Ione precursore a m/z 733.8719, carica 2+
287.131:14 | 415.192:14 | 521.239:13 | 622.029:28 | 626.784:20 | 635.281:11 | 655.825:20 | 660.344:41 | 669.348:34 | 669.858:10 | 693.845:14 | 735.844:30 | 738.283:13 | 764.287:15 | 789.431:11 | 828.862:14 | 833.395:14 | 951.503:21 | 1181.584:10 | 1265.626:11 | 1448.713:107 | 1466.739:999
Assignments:
  1466.74 prec
  660.34 y6
  669.35 y11++
  951.50 y8
  415.19 b3
  1181.58 y10
Interpretation: ERETYKPPYGAR (high, 90%)
Calculated monoisotopic mass: 1465.7314 Da
Precursor error: -1.5 ppm
Intensity explained: 77%
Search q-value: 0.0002
Precursor neutral mass: 1465.729 Da
Residues whose order the peaks leave open: Y5-K6, P7-R12

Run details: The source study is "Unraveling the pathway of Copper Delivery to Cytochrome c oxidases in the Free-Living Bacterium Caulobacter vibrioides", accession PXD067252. Biological source: Caulobacter vibrioides NA1000. The sample: strain: NA1000; material: whole cells. Protease for the digest: trypsin. The instrument in this experiment was timsTOF Pro.